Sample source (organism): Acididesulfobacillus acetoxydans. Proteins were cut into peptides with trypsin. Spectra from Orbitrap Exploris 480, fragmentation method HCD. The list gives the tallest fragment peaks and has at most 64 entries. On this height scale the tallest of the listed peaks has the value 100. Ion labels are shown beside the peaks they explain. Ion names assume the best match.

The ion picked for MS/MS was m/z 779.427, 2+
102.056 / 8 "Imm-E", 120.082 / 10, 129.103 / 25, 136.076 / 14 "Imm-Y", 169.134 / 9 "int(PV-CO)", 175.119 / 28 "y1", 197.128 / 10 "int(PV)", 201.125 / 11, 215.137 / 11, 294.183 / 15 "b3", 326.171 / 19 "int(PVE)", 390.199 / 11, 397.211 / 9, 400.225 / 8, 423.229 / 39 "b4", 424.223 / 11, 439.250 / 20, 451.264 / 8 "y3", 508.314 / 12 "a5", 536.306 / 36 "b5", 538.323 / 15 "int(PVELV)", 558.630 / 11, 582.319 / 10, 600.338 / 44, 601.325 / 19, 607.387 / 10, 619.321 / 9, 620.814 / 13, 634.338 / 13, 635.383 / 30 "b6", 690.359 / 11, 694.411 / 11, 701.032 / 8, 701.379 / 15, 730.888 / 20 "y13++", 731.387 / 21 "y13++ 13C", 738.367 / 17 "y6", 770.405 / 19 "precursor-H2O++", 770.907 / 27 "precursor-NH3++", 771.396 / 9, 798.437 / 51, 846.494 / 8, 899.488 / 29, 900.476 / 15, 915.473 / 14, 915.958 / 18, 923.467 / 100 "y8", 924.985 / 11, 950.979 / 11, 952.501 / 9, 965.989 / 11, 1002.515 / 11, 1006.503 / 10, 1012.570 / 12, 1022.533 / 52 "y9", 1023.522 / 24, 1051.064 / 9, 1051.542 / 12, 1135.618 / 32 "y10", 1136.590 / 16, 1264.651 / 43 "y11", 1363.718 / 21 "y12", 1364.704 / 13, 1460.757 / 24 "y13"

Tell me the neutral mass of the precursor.
That works out to 1556.839 Da: (m/z − 1.00728) × 2.

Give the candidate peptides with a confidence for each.
* PPVELVGQGTEIYR	almost certain

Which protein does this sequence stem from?
Alcohol dehydrogenase (DEACI_1273, A0A8S0X475), residues 78 to 91.

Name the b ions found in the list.
b3, b4, b5 and b6.